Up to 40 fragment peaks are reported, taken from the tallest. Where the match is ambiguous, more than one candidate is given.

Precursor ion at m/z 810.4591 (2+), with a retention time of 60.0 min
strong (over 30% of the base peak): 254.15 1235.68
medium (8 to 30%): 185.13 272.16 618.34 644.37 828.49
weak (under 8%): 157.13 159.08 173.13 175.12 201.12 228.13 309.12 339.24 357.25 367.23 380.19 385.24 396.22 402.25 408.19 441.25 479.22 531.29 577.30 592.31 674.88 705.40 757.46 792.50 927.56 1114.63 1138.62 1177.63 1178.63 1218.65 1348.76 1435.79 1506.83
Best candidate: IASLPN[Ammonia-loss]GGVALLENLR
Estimated probability: 0.70
Runners-up: none found
Precursor neutral mass: 1618.904 Da
Peak identities: 157.13 a2; 159.08 int(AS); 173.13 int(SL-CO); 175.12 y1; 185.13 b2; 201.12 int(SL); 228.13 int(NL); 254.15 b3-H2O; 272.16 b3; 309.12 int(PN[Ammonia-loss]GG); 357.25 a4; 367.23 b4-H2O; 385.24 b4; 402.25 y3; 408.19 int(PN[Ammonia-loss]GGV); 479.22 int(PN[Ammonia-loss]GGVA); 531.29 y4; 618.34 y12++; 644.37 y5; 674.88 y13++; 757.46 y6; 828.49 y7; 927.56 y8; 1138.62 y11; 1235.68 y12; 1348.76 y13; 1435.79 y14; 1506.83 y15

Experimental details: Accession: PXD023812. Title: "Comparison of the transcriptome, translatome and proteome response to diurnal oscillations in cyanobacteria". The analysed material came from Synechocystis sp. PCC 6803 substr. GT-I. Recorded for this sample: strain: PCC 6803 substrain GT-I; material: cells; medium: BG-11; setting: turbidostat photobioreactor, artificial day-night light regime, 7% CO2. The proteins underwent trypsin digestion. The instrument was Q Exactive HF, and the fragmentation method was HCD.